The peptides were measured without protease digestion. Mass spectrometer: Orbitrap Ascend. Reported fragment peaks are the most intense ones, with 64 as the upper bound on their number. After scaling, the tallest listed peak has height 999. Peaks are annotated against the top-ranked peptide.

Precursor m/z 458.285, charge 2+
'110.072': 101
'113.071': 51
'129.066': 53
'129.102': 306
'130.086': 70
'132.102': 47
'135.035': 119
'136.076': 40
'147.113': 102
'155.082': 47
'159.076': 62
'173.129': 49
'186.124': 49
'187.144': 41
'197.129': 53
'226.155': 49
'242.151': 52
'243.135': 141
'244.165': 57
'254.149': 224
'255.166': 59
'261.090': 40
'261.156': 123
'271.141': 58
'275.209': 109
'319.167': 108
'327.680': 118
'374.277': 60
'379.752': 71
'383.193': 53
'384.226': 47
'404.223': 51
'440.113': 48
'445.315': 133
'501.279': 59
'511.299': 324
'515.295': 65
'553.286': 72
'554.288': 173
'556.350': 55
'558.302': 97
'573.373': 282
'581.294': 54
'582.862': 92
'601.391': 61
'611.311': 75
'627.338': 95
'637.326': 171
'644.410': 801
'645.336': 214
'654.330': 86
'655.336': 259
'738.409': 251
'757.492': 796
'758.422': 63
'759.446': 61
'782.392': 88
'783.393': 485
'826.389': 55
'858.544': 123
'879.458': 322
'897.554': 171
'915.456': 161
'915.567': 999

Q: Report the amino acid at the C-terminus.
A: Residue: lysine (K).

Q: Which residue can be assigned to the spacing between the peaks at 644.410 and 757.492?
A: The residue mass of leucine or isoleucine (L/I) is 113.084, which matches the gap of 113.082.

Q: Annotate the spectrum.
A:
y1 +K 147.113
y2 +K 275.209
y3 +V 374.277
y4 +A 445.315
y5 +Q 573.373
y6 +A 644.410
y7 +L 757.492
y8 +T 858.544
b2 +GT 159.076
y1-H2O 129.102
y1-NH3 130.086
y5-NH3 556.350
b3-H2O 254.149
a3 244.165
prec 915.567
int(AQA) 271.141
int(LAQA) 384.226

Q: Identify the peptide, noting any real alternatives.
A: GTLAQAVKK
Assignment confidence: confident
Next best: none in contention